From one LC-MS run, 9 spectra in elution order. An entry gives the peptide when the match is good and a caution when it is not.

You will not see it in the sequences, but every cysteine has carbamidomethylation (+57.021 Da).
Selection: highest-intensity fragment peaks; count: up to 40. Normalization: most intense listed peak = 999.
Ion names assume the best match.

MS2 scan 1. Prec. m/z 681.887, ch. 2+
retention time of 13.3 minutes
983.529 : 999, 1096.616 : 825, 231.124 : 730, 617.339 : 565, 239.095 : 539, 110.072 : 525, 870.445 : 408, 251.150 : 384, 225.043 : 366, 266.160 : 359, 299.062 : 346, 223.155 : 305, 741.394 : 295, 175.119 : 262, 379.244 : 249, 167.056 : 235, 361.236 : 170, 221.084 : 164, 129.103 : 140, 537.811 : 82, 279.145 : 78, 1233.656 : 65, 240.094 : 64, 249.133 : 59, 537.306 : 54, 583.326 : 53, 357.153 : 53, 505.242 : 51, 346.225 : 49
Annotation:
| m/z | ion |
|---|---|
| 175.12 | y1 +R |
| 583.33 | y5 |
| 741.39 | y7 +SA |
| 870.45 | y8 +E |
| 983.53 | y9 +I |
| 1096.62 | y10 +I |
| 1233.66 | y11 +H |
| 617.34 | y11++ |
| 266.16 | b2 +KH |
| 379.24 | b3 +I |
| 249.13 | b2-NH3 |
| 361.24 | b3-H2O |
| 223.16 | internal HI-CO |
| 251.15 | internal HI |
| 110.07 | imm H |
Peptide call: KHIIESAHASLR at M+1 (prob. 99%)
Monoisotopic mass: 1360.7575 Da | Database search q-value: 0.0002 | Protein match: Potassium channel beta chain (FRAAL5130, Q0RFH3) | Protein positions: 97-108

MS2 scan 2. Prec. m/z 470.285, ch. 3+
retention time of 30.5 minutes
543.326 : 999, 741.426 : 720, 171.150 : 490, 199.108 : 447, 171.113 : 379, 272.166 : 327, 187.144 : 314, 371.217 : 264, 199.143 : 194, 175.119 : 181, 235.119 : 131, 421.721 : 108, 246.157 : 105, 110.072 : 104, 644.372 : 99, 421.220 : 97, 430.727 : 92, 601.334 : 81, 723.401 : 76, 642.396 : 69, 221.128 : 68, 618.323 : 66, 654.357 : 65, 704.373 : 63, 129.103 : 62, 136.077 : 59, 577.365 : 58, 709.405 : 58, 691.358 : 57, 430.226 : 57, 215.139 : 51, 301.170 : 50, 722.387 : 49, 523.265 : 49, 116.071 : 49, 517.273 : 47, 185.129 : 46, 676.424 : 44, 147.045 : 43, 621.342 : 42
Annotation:
| m/z | ion |
|---|---|
| 175.12 | y1 +R |
| 517.27 | y5 |
| 618.32 | y6 +T |
| 577.37 | b5 |
| 676.42 | b6 +V |
| 110.07 | imm H |
Peptide call: IRHGLVLTGLGDR at M+2 (prob. 75%)

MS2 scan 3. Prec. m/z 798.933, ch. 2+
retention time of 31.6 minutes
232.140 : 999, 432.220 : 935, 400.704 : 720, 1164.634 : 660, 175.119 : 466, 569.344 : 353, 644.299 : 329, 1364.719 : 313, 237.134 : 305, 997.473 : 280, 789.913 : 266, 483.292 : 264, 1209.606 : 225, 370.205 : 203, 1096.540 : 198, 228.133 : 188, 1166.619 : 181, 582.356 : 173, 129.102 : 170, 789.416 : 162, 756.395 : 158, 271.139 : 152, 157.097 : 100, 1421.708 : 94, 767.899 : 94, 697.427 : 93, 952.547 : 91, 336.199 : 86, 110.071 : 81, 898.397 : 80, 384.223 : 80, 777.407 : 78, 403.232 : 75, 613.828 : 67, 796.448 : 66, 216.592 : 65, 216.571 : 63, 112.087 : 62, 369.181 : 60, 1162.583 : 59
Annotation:
| m/z | ion |
|---|---|
| 175.12 | y1 +R |
| 232.14 | y2 +G |
| 432.22 | y4 +AE |
| 644.30 | y6 +PD |
| 613.83 | y11++ |
| 157.10 | b2 +VG |
| 228.13 | b3 +A |
| 370.21 | b5 +AA |
| 483.29 | b6 +L |
| 582.36 | b7 +V |
| 796.45 | b9 +VD |
| 952.55 | b10 +R |
| 1164.63 | b12 +PD |
| 1364.72 | b14 +AE |
| 898.40 | y8-NH3 |
| 997.47 | y9-NH3 |
| 1096.54 | y10-NH3 |
| 1209.61 | y11-NH3 |
| 129.10 | a2 |
| 789.42 | precursor-H2O++ |
| 789.91 | precursor-NH3++ |
| 271.14 | internal GAAA |
| 112.09 | imm R-NH3 |
Peptide call: VGAAALVVDRPDAEGR at M+1 (prob. 99%)
Monoisotopic mass: 1594.8427 Da | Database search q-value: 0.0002 | Protein match: Cytidine deaminase (cdd, Q0RRG4) | Protein positions: 44-59

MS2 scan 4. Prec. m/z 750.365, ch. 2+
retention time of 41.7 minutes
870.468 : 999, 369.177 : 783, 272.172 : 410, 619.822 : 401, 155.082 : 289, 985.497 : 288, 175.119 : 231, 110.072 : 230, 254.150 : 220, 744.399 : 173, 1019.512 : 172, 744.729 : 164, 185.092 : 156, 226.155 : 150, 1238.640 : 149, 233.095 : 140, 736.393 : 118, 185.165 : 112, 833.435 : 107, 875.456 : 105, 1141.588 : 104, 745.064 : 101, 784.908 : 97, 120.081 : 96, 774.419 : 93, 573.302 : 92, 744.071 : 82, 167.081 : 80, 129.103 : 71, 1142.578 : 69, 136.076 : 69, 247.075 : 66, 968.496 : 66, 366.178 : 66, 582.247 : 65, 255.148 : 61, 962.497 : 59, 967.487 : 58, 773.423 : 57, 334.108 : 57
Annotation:
| m/z | ion |
|---|---|
| 175.12 | y1 +R |
| 272.17 | y2 +P |
| 573.30 | y5 +TAE |
| 773.42 | y7 +SL |
| 870.47 | y8 +P |
| 985.50 | y9 +D |
| 1141.59 | y11 +GV |
| 1238.64 | y12 +P |
| 619.82 | y12++ |
| 255.15 | y2-NH3 |
| 967.49 | y9-H2O |
| 233.10 | a2 |
| 155.08 | internal PG |
| 167.08 | internal PS-H2O |
| 185.09 | internal PS |
| 254.15 | internal PGV |
| 369.18 | internal PGVD |
| 774.42 | y7 isotope |
| 968.50 | y9-H2O isotope |
Peptide call: EMPGVDPSLTAEPR at M+1 (prob. 99%)
Monoisotopic mass: 1497.7133 Da | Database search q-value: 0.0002 | Protein match: Fe4-S4 ferredoxin (FRAAL3348, Q0RKG6) | Protein positions: 185-198

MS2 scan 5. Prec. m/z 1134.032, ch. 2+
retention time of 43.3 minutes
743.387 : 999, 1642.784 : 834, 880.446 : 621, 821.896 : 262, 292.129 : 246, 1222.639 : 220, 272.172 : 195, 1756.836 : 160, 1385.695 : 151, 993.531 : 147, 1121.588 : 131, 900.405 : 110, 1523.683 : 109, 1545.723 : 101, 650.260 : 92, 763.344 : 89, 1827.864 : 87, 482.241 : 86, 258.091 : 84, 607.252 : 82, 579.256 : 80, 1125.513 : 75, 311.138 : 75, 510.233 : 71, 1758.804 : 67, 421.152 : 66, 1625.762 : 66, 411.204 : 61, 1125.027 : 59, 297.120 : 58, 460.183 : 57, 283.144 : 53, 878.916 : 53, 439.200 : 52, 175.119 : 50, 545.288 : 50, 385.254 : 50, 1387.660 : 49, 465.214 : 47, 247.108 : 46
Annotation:
| m/z | ion |
|---|---|
| 175.12 | y1 +R |
| 272.17 | y2 +P |
| 385.25 | y3 +I |
| 545.29 | y4 +C |
| 743.39 | y6 +PT |
| 880.45 | y7 +H |
| 993.53 | y8 +I |
| 1121.59 | y9 +Q |
| 1222.64 | y10 +T |
| 1385.70 | y11 +Y |
| 1545.72 | y12 +C |
| 1642.78 | y13 +P |
| 821.90 | y13++ |
| 1756.84 | y14 +N |
| 878.92 | y14++ |
| 1827.86 | y15 +A |
| 292.13 | b3 +GAY |
| 439.20 | b4 +F |
| 510.23 | b5 +A |
| 1523.68 | b13 |
| 1625.76 | y13-NH3 |
| 607.25 | b6-NH3 |
| 411.20 | a4 |
| 482.24 | a5 |
| 1125.03 | precursor-NH3++ |
| 258.09 | internal PC |
| 283.14 | internal YF-CO |
| 311.14 | internal YF |
| 421.15 | internal PCY |
| 650.26 | internal PCYTQ |
| 763.34 | internal PCYTQI |
Peptide call: GAYFANPCYTQIHPTCIPR at M+1 (prob. 99%)
Monoisotopic mass: 2265.0459 Da | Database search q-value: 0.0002 | Protein match: succinate dehydrogenase (sdhA, Q0RE27) | Protein positions: 262-280

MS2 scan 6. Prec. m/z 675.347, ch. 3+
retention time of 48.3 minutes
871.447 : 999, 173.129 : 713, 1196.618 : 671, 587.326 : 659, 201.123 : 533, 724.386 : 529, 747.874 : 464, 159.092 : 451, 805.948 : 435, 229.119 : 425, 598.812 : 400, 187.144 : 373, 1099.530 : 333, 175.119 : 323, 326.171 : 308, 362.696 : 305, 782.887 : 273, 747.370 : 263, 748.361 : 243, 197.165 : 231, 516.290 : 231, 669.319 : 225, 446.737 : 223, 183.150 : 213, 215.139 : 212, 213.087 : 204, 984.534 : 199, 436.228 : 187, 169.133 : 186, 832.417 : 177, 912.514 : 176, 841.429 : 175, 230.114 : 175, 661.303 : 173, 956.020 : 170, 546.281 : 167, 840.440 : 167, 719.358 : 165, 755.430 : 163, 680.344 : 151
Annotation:
| m/z | ion |
|---|---|
| 175.12 | y1 +R |
| 587.33 | y5 |
| 1099.53 | y9 |
| 841.43 | y15++ |
| 229.12 | b2 +VE |
| 724.39 | b7 |
| 832.42 | y15-H2O++ |
| 201.12 | a2 |
Peptide call: VELPVDASLPHDYVPSER at M+1 (prob. 50%)

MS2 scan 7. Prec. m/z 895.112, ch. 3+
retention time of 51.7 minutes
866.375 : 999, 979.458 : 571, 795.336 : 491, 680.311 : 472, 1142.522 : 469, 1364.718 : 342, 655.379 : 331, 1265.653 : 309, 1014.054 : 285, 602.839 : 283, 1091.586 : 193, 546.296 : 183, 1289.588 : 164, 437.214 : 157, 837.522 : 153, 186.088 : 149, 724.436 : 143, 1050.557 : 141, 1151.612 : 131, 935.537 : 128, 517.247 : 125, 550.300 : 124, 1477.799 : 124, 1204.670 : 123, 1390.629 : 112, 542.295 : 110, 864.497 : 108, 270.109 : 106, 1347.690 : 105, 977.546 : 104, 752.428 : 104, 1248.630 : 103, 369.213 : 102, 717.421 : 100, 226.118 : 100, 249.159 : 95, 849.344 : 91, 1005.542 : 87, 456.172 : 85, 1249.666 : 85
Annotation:
| m/z | ion |
|---|---|
| 517.25 | y4 |
| 680.31 | y5 +Y |
| 795.34 | y6 +D |
| 866.38 | y7 +A |
| 979.46 | y8 +I |
| 1142.52 | y9 +Y |
| 1289.59 | y10 +F |
| 1390.63 | y11 +T |
| 724.44 | b7 |
| 837.52 | b8 +I |
| 849.34 | y7-NH3 |
| 270.11 | internal GPD |
| 369.21 | internal PSLA |
Peptide call: LNKPSLAIGPDGETFYIADYNNNR at M+1 (prob. 90%)
Monoisotopic mass: 2681.3085 Da | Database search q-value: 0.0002 | Protein match: non-specific serine/threonine protein kinase (FRAAL0051, Q0RUK5) | Protein positions: 803-826

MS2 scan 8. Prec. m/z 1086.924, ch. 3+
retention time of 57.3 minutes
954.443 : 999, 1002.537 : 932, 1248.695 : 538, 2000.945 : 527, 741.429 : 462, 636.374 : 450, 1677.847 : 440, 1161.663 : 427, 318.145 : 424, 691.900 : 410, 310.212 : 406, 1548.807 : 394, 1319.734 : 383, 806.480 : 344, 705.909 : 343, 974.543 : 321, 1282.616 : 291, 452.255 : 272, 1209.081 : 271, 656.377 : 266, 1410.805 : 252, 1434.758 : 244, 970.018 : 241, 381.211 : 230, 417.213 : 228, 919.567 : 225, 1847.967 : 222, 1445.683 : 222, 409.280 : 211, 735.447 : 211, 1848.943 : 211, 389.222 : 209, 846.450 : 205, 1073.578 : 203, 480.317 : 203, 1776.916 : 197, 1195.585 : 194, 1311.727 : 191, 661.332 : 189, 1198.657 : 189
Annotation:
| m/z | ion |
|---|---|
| 381.21 | y3 +YAK |
| 452.26 | y4 +A |
| 636.37 | y6 +AL |
| 735.45 | y7 +V |
| 806.48 | y8 +A |
| 919.57 | y9 +L |
| 1161.66 | y12 +GNA |
| 1248.70 | y13 +S |
| 1319.73 | y14 +A |
| 1434.76 | y15 +D |
| 1548.81 | y16 +N |
| 1677.85 | y17 +E |
| 1776.92 | y18 +V |
| 1847.97 | y19 +A |
| 661.33 | b5 |
| 846.45 | b7 +GK |
| 1002.54 | b9 +GV |
| 1198.66 | b11 +PV |
| 656.38 | b12++ +L |
| 1410.81 | b13 +V |
| 705.91 | b13++ |
| 741.43 | b14++ +A |
| 970.02 | b18++ |
| 974.54 | a9 |
| 310.21 | internal PVL |
| 409.28 | internal VPVL |
| 480.32 | internal PVLVA |
Peptide call: RVFEEGKGVPVLVAVENDASGNALAVALAYAK at M+1 (prob. 99%)
Monoisotopic mass: 3256.7456 Da | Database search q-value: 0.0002 | Protein match: Ketol-acid reductoisomerase (NADP(+)) (ilvC, Q0RDI8) | Protein positions: 139-170

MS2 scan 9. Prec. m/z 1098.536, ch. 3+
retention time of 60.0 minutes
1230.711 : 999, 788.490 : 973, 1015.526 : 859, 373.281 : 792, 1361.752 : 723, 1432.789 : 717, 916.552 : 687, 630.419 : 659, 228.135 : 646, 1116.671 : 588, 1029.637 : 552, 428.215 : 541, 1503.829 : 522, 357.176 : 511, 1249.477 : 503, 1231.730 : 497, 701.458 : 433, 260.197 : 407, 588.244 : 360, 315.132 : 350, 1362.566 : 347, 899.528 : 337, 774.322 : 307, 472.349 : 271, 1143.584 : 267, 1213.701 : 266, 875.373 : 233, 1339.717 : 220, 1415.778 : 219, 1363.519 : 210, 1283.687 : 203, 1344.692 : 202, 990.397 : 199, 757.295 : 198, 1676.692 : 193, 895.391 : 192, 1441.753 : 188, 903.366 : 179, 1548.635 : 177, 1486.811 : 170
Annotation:
| m/z | ion |
|---|---|
| 260.20 | y2 +IK |
| 373.28 | y3 +L |
| 472.35 | y4 +V |
| 630.42 | y6 +GT |
| 701.46 | y7 +A |
| 788.49 | y8 +S |
| 916.55 | y9 +Q |
| 1029.64 | y10 +L |
| 1116.67 | y11 +S |
| 1230.71 | y12 +N |
| 1361.75 | y13 +M |
| 1432.79 | y14 +A |
| 1503.83 | y15 +A |
| 228.14 | b2 +NL |
| 357.18 | b3 +E |
| 428.22 | b4 +A |
| 588.24 | b5 +C |
| 774.32 | b6 +W |
| 875.37 | b7 +T |
| 990.40 | b8 +D |
| 1249.48 | b11 +GSD |
| 1362.57 | b12 +I |
| 1548.64 | b14 +GE |
| 1676.69 | b15 +Q |
| 899.53 | y9-NH3 |
| 1213.70 | y12-NH3 |
| 1415.78 | y14-NH3 |
| 1486.81 | y15-NH3 |
| 1143.58 | y23-NH3++ |
| 757.30 | b6-NH3 |
| 315.13 | internal GEQ |
Peptide call: NLEACWTDGSDIGEQLAAMNSLQSAGTVLIK at M+1 (prob. 99%)
Monoisotopic mass: 3291.5751 Da | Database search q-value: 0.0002 | Protein match: Membrane protein (FRAAL4467, Q0RHC0) | Protein positions: 287-317

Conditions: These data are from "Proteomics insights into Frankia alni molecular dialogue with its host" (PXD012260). organism=Frankia alni ACN14a. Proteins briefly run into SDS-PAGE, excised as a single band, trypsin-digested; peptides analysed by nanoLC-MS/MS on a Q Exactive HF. Experimental condition: strain: ACN14a. Digestion: trypsin.